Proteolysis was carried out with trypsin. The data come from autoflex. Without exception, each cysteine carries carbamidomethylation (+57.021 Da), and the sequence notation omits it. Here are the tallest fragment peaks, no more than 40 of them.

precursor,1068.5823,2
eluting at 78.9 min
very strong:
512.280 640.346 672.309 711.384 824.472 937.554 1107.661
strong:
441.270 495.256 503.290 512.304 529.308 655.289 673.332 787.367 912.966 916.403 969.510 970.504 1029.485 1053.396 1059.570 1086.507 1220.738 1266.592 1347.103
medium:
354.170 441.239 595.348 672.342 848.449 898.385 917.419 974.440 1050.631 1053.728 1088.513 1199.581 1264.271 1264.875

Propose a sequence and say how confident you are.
{"VVIEACDELGIILAHTNLR": 0.99}

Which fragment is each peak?
m/z 640.35: y5+
m/z 937.55: y8+
m/z 824.47: y7+
m/z 1107.66: y10+
m/z 711.38: y6+
m/z 503.29: y4+
m/z 1029.49: b9+
m/z 916.40: b8+
m/z 1059.57: parent-H2O++
m/z 441.27: b4+
m/z 787.37: b7+
m/z 1220.74: y11+
m/z 512.30: b5+
m/z 1086.51: b10+
m/z 969.51: y17++
m/z 912.97: y16++
m/z 848.45: y15++
m/z 1050.63: y9+
m/z 672.34: b6+
m/z 1199.58: b11+
m/z 898.39: b8-H2O+

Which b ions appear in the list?
b4, b5, b6, b7, b8, b9, b10 and b11.

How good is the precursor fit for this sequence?
Calculated m/z: 1068.5777; error: +4.3 ppm.

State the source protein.
Bifunctional purine biosynthesis protein ATIC (ATIC, P31939), residues 570 to 588.

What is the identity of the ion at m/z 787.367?
That's b7+ at m/z 787.367, in other words the first 7 residues (VVIEACD), charge 1+.